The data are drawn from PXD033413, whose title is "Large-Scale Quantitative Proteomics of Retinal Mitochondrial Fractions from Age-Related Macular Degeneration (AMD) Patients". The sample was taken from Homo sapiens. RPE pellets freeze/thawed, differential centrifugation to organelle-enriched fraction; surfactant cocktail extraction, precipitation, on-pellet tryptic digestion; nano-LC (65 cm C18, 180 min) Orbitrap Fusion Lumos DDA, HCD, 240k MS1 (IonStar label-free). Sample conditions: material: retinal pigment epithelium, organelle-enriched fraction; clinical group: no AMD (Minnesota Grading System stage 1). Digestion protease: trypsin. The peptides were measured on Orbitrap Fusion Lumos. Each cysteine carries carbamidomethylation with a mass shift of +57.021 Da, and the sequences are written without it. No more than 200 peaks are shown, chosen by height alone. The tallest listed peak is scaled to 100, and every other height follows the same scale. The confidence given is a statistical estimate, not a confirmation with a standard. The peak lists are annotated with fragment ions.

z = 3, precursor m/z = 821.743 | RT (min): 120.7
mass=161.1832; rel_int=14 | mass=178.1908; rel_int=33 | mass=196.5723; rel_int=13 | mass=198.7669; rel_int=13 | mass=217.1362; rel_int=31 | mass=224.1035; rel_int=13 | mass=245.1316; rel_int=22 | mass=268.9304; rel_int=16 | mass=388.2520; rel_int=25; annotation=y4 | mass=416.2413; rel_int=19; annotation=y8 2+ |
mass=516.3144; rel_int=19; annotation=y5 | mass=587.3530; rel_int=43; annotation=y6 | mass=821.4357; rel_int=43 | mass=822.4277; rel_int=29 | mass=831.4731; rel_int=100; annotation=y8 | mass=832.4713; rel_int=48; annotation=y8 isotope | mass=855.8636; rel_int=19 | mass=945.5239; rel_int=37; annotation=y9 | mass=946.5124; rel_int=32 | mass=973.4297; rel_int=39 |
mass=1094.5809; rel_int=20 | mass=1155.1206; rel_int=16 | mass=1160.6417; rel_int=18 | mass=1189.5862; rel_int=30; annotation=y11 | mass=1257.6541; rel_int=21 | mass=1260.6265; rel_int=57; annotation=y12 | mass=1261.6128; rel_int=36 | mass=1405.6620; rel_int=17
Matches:
#1 VSNGAGTMSVSLVADENPFAQGALK	very likely, 90%
Modifications: none | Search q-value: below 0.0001 | Protein: Gelsolin (GSN, P06396) | Precursor neutral mass: 2462.207 Da